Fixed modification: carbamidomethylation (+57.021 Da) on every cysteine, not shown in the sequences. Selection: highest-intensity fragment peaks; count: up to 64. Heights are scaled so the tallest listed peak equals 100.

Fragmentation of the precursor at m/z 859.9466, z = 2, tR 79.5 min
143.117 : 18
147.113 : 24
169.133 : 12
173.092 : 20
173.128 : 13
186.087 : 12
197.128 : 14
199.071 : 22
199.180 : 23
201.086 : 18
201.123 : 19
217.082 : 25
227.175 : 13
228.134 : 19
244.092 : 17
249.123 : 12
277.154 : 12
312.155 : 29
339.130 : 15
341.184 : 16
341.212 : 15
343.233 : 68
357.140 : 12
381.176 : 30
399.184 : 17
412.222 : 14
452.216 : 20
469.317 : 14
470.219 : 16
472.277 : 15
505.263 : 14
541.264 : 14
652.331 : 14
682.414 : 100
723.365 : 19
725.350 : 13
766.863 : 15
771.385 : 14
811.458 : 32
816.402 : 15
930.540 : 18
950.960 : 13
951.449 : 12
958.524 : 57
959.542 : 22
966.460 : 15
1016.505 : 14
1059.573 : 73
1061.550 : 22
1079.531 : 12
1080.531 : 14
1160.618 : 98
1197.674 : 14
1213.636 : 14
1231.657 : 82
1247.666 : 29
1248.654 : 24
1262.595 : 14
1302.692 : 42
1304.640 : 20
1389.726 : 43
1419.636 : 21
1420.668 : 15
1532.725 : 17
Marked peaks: 147.113: y1 +K; 343.233: y3 +PV; 472.277: y4 +E; 682.414: y6 +PL; 811.458: y7 +E; 958.524: y8 +F; 1059.573: y9 +T; 1160.618: y10 +T; 1231.657: y11 +A; 1302.692: y12 +A; 1389.726: y13 +S; 217.082: b2 +ES; 1213.636: y11-H2O; 199.071: b2-H2O; 312.155: b3-H2O; 399.184: b4-H2O; 470.219: b5-H2O; 541.264: b6-H2O; 169.133: PV-CO internal; 173.092: AT internal; 173.128: SL-CO internal; 197.128: PV internal; 201.123: SL internal; 249.123: TF internal
Plausible peptides:
- ESLSAATTFEPLEPVK, near certain, 99%
Mods: none | Chemical formula: C77H123N17O27 | Monoisotopic mass: 1717.8774 Da | Error: +0.7 ppm | Intensity explained: 56% | Backbone bonds with an ion: 12 of 15 | Protein: Nuclear pore complex protein Nup93 (NUP93, Q8N1F7) | Residues: 79-94 | Species: Homo sapiens

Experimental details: Species sampled: Homo sapiens. Sample details: strain: NB4; material: cells; medium: RPMI-1640; method: label-free nanoLC-MS/MS, Q Exactive, Top10 HCD. Fragmentation method: HCD.